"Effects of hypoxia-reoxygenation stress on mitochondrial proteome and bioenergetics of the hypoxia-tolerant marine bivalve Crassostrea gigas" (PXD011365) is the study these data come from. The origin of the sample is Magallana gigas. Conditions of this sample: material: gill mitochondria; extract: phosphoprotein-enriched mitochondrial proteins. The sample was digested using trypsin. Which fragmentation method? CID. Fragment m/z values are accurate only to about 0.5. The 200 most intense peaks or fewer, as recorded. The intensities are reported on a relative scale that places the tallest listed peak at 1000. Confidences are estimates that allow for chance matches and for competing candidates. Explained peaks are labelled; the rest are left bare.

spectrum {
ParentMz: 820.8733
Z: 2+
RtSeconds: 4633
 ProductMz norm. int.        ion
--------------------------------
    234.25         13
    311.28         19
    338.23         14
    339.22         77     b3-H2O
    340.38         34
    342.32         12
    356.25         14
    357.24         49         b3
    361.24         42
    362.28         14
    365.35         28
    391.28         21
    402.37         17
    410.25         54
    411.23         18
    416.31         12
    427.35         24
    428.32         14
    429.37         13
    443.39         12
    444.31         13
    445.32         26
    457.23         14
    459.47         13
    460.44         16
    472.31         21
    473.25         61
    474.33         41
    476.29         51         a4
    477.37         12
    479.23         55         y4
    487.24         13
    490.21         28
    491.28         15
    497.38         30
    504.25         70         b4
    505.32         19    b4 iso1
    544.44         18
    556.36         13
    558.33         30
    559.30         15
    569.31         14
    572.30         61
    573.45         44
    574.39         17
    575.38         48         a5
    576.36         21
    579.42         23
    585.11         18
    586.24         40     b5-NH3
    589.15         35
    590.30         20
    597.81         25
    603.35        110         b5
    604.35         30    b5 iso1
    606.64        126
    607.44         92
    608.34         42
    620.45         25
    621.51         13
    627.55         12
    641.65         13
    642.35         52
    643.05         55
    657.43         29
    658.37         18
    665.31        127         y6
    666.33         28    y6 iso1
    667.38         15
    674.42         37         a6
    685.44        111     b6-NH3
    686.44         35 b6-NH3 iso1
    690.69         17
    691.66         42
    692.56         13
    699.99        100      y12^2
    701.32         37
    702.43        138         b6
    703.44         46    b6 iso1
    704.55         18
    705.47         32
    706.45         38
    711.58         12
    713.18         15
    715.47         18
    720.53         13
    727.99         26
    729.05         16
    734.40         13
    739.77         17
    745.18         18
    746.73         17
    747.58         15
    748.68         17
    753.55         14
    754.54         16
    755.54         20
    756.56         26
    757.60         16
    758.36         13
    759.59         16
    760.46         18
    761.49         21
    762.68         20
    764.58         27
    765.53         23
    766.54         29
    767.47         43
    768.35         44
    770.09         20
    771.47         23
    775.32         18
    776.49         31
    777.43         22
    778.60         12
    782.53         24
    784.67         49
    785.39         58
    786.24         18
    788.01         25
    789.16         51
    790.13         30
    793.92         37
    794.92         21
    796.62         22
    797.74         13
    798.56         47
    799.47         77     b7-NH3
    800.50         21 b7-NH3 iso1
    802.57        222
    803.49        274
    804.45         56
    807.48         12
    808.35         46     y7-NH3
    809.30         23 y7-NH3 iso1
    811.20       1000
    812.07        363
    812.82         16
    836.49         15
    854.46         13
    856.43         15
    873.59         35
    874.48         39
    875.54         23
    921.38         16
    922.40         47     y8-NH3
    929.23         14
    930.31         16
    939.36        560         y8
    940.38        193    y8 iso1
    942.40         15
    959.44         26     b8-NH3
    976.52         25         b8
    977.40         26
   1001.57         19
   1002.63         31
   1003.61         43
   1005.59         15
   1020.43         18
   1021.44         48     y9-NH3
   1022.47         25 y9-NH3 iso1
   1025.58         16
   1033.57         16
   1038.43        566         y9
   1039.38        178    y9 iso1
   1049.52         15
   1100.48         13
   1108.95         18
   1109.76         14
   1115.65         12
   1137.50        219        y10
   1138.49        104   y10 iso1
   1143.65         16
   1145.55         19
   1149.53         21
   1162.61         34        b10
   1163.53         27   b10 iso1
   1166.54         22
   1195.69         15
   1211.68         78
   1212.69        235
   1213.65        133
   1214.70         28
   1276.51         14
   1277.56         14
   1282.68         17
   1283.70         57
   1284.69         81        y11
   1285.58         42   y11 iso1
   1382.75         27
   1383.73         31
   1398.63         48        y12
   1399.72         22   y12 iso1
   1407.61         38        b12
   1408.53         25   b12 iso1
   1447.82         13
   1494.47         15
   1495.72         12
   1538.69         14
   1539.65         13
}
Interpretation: IENFVVNC(+57.02)GENMSK
Match confidence: confident
Mods: carbamidomethylation on C8; Elemental formula: C68H109N19O24S2; Precursor mass error: -0.8 ppm; Intensity explained: 38%